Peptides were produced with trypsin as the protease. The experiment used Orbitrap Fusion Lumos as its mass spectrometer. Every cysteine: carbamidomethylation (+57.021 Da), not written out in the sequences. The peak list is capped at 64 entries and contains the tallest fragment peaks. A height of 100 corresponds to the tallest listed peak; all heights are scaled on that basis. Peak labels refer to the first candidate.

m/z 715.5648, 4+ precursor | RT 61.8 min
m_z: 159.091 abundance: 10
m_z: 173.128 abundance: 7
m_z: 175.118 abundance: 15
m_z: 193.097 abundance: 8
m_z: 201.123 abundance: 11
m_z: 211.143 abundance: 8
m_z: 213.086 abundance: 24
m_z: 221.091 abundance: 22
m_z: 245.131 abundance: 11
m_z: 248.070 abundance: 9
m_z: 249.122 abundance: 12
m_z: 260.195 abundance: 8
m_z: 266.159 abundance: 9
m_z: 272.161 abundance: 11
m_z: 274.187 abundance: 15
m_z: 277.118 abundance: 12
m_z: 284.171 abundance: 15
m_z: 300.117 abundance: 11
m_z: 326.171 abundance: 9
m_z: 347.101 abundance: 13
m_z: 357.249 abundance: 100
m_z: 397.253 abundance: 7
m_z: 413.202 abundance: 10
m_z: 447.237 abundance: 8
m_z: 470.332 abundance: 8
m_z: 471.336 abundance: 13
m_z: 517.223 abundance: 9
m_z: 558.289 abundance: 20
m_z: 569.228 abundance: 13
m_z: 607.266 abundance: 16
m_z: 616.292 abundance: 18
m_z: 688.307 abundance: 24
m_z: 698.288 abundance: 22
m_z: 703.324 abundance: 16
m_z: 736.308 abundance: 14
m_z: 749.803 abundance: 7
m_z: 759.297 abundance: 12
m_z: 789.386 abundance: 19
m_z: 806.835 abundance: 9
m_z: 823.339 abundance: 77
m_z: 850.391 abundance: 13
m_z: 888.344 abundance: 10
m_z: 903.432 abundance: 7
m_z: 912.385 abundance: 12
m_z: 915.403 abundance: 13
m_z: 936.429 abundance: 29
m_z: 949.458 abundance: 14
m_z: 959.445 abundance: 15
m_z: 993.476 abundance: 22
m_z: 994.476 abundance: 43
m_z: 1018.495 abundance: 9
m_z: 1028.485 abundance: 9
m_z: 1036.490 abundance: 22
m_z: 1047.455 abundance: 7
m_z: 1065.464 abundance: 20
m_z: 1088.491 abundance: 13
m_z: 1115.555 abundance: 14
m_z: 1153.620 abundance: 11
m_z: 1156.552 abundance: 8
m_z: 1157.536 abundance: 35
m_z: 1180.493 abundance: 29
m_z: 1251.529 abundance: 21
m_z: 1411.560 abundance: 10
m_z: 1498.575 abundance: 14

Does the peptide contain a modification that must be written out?
No, nothing to report.

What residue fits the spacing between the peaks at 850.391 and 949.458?
Subtraction gives 99.067, which matches the residue mass of valine (V) (99.068).

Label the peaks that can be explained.
a2 193.097
b2 221.091
y2-H2O 266.159
y2 284.171
internal SPD 300.117
internal PDL 326.171
internal CAD 347.101
internal SPDL 413.202
y3 447.237
b6 607.266
y5 736.308
y12^2 749.803
y6 823.339
b8 850.391
y15^2 912.385
y7 936.429
b9 949.458
b10-H2O 1018.495
b10 1036.490
y8-H2O 1047.455
y8 1065.464
y9 1180.493
y10 1251.529
y11 1411.560
y12 1498.575

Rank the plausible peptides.
YGISGEKDVSPDLSCADEISECYHK (prob. 99%)

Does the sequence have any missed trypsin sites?
1, C-terminal to K7.

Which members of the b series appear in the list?
b2, b6, b8, b9 and b10.

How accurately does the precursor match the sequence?
We calculate m/z 715.5666, so the error is -2.6 ppm.